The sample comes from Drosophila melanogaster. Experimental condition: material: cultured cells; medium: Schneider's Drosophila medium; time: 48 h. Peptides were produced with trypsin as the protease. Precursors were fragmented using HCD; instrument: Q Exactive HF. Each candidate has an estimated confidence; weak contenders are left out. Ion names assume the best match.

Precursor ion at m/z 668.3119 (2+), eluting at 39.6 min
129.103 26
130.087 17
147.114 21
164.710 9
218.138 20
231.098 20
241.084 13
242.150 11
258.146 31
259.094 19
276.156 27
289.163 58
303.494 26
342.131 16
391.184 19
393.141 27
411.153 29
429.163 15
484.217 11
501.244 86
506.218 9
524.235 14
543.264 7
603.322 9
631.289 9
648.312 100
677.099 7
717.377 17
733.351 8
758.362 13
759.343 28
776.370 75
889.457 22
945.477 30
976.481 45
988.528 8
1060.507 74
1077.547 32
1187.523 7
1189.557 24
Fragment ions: a2+ = 231.098, b2-H2O+ = 241.084, internal-LQ = 242.150, b2+ = 259.094, y2+ = 289.163, b3-H2O+ = 342.131, b4-H2O+ = 429.163, y4-NH3+ = 484.217, y4+ = 501.244, y5-NH3+ = 631.289, y5+ = 648.312, y6-H2O+ = 758.362, y6-NH3+ = 759.343, y6+ = 776.370, y7+ = 889.457, y8+ = 976.481, y9-NH3+ = 1060.507, y9+ = 1077.547, y10-NH3+ = 1189.557
Rank 1: EETSLQFPDNR
Confidence: 0.99
Modified residues: none; Molecular formula: C56H86N16O22; Mass error: -0.8 ppm; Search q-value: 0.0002; Order not fixed by the main ion series: P8-D9, N10-R11